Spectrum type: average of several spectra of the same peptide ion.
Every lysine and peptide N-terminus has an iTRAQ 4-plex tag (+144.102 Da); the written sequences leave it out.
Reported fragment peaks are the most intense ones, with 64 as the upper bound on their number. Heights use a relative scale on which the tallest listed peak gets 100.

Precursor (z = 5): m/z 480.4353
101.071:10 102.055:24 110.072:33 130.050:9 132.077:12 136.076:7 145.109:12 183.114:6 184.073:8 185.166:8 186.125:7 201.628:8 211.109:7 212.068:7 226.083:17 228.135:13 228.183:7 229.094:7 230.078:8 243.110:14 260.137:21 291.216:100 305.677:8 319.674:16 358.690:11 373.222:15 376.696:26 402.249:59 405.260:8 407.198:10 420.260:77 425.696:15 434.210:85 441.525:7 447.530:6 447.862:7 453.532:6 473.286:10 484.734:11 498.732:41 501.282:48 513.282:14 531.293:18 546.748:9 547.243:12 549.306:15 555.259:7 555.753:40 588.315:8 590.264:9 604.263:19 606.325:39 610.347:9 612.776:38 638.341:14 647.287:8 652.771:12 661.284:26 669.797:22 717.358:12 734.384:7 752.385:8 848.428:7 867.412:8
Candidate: DIQHNDENNNVINQGEEK
Probability: 99%
Not ruled out: none
Chemical formula: C92[13C]6H156N30[15N]2O38
Calculated monoisotopic mass: 2397.1400 Da
Bonds covered: 16 of 17
Order not fixed by the main ion series: V11-I12
Annotated peaks:
| m/z | ion |
|---|---|
| 291.216 | y1 |
| 420.260 | y2 |
| 549.306 | y3 |
| 606.325 | y4 |
| 734.384 | y5 |
| 848.428 | y6 |
| 260.137 | b1 |
| 373.222 | b2 |
| 501.282 | b3 |
| 638.341 | b4 |
| 319.674 | b4++ |
| 752.385 | b5 |
| 376.696 | b5++ |
| 867.412 | b6 |
| 434.210 | b6++ |
| 498.732 | b7++ |
| 555.753 | b8++ |
| 612.776 | b9++ |
| 669.797 | b10++ |
| 402.249 | y2-H2O |
| 201.628 | y2-H2O++ |
| 531.293 | y3-H2O |
| 588.315 | y4-H2O |
| 717.358 | y5-NH3 |
| 358.690 | y5-H2O++ |
| 425.696 | b6-NH3++ |
| 546.748 | b8-H2O++ |
| 547.243 | b8-NH3++ |
| 604.263 | b9-NH3++ |
| 661.284 | b10-NH3++ |
| 473.286 | a3 |
| 610.347 | a4 |
| 228.135 | int(IN) |
| 229.094 | int(NN) |
| 230.078 | int(ND) |
| 243.110 | int(NQ) |
| 101.071 | Q immonium |
| 102.055 | E immonium |
| 110.072 | H immonium |
| 145.109 | intact tag |

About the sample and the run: Sample species: Plasmodium falciparum. Peptide fragmentation: HCD.